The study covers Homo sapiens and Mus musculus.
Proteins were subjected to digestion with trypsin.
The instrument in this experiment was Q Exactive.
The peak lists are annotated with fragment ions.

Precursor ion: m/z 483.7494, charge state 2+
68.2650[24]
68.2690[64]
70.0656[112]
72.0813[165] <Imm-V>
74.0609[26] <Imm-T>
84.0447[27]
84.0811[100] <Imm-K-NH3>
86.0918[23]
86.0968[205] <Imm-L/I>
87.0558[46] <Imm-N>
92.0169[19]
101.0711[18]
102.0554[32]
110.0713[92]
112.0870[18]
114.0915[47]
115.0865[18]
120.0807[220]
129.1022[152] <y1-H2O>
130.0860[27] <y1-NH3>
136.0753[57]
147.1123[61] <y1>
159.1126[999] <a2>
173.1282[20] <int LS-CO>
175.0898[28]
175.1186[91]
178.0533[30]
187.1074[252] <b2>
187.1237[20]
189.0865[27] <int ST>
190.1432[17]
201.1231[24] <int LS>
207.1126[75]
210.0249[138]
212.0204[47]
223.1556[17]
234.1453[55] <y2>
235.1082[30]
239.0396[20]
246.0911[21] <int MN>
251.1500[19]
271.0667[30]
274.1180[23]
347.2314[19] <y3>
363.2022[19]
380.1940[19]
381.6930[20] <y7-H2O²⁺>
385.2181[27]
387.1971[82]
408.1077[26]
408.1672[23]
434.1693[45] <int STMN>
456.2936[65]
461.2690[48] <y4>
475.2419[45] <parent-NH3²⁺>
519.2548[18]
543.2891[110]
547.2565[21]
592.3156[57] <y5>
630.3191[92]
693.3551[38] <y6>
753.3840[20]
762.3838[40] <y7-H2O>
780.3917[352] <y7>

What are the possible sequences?
SVSTMNLSK, secure

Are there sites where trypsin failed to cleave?
Missed cleavages: none.

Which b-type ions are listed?
b2.

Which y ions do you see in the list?
y1, y2, y3, y4, y5, y6 and y7.